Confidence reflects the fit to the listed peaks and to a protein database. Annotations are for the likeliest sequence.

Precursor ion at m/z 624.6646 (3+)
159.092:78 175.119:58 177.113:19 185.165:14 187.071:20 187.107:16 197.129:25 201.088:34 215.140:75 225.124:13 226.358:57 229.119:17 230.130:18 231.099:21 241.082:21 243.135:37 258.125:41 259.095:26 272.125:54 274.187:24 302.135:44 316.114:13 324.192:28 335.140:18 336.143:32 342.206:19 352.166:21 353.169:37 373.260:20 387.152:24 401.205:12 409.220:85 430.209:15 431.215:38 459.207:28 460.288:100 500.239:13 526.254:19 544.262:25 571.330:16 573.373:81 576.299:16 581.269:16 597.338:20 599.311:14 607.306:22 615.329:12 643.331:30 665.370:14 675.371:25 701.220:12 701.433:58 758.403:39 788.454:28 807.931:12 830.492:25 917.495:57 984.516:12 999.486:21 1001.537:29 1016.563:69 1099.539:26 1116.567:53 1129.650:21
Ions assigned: 175.12 is y1; 215.14 is a2; 225.12 is b2-H2O; 243.14 is b2; 274.19 is y2; 302.14 is int(VSD); 324.19 is b3-H2O; 342.21 is b3; 373.26 is y3; 401.21 is int(VSDV); 460.29 is y4; 526.25 is b5-H2O; 544.26 is b5; 573.37 is y5; 615.33 is y11++; 643.33 is b6; 701.43 is y6; 984.52 is y9-NH3; 1001.54 is y9; 1099.54 is y10-NH3; 1116.57 is y10
What it could be:
#1 EIVSDVIDGNEQLSVVR - 99%
Modifications: none | Elemental formula: C79H134N22O30 | Theoretical neutral mass: 1870.9636 Da | Error: +4.5 ppm | Intensity explained: 39% | Backbone bonds with an ion: 12 of 16 | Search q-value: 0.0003 | Species: Homo sapiens | Precursor neutral mass: 1870.972 Da | Order taken from the database: E1-I2, S4-D5, G9-E11

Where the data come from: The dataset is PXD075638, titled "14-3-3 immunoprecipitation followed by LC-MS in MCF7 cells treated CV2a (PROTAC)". The biological source of the sample is Homo sapiens. Sample details: strain: MCF7; material: cells; extract: pan-14-3-3 immunoprecipitation. Proteolysis was carried out with trypsin. Peptides were fragmented with HCD and the spectra were recorded on Orbitrap Exploris 480.